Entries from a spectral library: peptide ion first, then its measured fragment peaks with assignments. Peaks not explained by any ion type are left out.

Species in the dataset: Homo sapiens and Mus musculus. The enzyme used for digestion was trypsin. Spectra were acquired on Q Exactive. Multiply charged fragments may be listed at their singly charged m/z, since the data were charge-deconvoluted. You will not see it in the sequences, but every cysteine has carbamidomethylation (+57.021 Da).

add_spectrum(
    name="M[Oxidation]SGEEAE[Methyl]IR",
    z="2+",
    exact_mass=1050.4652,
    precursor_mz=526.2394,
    mass_to_charge=[84.045, 86.097, 102.055, 171.076, 175.119, 207.080, 235.074, 288.203, 431.262, 502.298, 613.329, 631.341, 760.381, 817.404, 904.435],
    intensity=[278, 612, 458, 155, 682, 270, 503, 223, 274, 1000, 204, 745, 444, 739, 374],
    label=["imm E-H2O", "imm L/I", "imm E", "b2-CH4SO", "y1", "a2", "b2", "y2", "y3", "y4", "y5-H2O", "y5", "y6", "y7", "y8"]
)
Certainty: 90%